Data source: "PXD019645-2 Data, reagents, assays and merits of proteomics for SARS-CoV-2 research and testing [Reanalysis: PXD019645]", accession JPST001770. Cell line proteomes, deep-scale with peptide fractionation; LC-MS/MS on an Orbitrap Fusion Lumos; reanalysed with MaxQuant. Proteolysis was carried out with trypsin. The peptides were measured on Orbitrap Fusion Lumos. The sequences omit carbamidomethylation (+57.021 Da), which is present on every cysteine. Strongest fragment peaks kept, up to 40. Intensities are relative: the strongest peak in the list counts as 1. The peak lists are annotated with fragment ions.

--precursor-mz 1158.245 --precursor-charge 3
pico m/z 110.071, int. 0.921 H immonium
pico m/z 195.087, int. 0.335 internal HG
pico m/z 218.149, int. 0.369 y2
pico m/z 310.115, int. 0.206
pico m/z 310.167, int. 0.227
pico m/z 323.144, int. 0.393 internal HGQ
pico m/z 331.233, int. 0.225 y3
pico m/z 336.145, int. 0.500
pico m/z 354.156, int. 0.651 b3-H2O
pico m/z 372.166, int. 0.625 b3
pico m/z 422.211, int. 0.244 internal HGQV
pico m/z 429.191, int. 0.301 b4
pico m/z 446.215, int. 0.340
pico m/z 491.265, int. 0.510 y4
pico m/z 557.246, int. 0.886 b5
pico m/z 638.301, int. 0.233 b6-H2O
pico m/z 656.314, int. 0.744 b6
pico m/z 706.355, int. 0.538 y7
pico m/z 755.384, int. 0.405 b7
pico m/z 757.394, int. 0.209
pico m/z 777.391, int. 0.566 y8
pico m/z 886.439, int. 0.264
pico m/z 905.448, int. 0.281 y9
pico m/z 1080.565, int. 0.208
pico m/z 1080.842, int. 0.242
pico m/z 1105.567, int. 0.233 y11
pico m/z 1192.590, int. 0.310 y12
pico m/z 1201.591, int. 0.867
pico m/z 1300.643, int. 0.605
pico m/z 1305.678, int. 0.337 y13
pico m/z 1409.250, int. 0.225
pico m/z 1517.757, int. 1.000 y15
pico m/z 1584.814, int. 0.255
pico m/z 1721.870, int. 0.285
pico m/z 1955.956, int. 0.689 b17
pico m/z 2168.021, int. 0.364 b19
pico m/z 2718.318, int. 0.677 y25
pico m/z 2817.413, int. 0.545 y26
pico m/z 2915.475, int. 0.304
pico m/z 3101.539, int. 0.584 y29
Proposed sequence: FSHGQVVSLDELRPFQDPDLSSLQAGSACLAK (fairly confident)
Modifications: only the fixed ones | Chemical formula: C151H238N42O50S | Intensity explained: 73% | Bond coverage: 15 of 31 | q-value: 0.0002 | Residues the ladder does not order: F1-H3, S8-D17, P18-D19, S22-L23, G26-A28, A31-K32